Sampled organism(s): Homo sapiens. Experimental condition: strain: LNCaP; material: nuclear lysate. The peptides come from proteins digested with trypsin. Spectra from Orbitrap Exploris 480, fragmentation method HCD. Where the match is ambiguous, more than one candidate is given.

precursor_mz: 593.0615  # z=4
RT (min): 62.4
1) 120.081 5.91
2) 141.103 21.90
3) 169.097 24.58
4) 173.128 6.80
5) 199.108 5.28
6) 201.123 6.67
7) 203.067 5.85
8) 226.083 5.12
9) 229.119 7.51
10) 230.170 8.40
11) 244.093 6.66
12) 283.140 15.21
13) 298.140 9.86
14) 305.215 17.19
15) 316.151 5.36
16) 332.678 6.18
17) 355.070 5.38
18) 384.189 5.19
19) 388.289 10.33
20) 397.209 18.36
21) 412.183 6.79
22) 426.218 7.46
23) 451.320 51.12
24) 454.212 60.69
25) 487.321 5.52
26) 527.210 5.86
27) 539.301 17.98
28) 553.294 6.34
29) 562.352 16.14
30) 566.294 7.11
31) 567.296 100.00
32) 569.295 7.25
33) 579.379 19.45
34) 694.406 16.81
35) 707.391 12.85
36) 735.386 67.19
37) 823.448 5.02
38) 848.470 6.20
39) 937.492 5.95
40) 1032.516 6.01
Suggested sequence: [TMTpro]-C[Methylthio]IPALDSLTPANEDQK[TMTpro]
Match confidence: 99%
Modifications: a TMTpro tag on the N-terminus, methylthio (MMTS) blocking on C1 and a TMTpro tag on K16
Molecular formula: C89[13C]14H171N21[15N]4O33S2
Mass error: -4.0 ppm
Cleavages seen: 10 of 15
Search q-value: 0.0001
Taxon: Homo sapiens
Fragment assignments: int PA-CO = 141.10; int PA = 169.10; int SL-CO = 173.13; int TP = 199.11; int SL = 201.12; int DS = 203.07; int NE-H2O = 226.08; int LD = 229.12; int NE = 244.09; int PAN = 283.14; int LDS-H2O = 298.14; tag ion = 305.22; int LDS = 316.15; int TPAN = 384.19; int PALD = 397.21; int PANE = 412.18; a1 = 426.22; y1 = 451.32; b1 = 454.21; int PANED = 527.21; a2 = 539.30; y7^2 = 553.29; y2-NH3 = 562.35; b2 = 567.30; y2 = 579.38; y3 = 694.41; a4 = 707.39; b4 = 735.39; y4 = 823.45; b5 = 848.47; y5 = 937.49; b7-H2O = 1032.52